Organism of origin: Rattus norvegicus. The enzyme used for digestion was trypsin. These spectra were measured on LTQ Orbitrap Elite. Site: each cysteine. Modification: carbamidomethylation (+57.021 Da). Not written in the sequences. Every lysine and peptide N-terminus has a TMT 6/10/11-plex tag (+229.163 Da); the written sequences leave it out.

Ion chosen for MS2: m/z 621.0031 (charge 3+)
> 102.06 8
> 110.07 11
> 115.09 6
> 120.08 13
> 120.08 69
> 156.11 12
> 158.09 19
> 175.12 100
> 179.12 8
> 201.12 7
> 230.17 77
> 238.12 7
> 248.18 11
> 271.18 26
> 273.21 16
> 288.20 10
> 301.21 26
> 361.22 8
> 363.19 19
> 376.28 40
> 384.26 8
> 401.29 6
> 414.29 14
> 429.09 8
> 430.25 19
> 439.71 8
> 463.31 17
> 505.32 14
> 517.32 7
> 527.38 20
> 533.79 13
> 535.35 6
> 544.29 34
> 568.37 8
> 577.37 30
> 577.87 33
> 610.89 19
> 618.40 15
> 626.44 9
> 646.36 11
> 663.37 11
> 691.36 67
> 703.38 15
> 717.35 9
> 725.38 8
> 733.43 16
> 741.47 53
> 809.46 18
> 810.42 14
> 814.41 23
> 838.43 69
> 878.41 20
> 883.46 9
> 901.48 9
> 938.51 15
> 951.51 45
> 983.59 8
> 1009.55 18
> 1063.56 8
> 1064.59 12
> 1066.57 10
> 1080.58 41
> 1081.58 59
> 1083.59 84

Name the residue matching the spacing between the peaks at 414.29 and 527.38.
The difference is 113.09, which corresponds to leucine or isoleucine (L/I), residue mass 113.08.

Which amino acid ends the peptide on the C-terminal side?
That is arginine (R).

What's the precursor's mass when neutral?
M = (m/z − 1.00728) × 3 = 1859.987 Da.

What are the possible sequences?
AILVDLEPGTM(+15.99)DSVR (confidence 99%)

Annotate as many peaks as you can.
102.06  imm E
158.09  y1-NH3
175.12  y1
230.17  whole tag
273.21  a1
301.21  b1
361.22  y3
414.29  b2
439.71  y8^2
527.38  b3
626.44  b4
717.35  y7-CH4SO
741.47  b5
814.41  y8-CH4SO
878.41  y8
983.59  b7

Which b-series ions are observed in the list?
b1, b2, b3, b4, b5 and b7.

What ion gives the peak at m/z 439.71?
The annotation at m/z 439.71 is y8^2, which stands for the last 8 residues (PGTMDSVR), charge 2+.

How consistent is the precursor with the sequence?
From the calculated m/z, 621.0028, an error of +0.5 ppm follows.

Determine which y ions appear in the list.
y1, y3 and y8.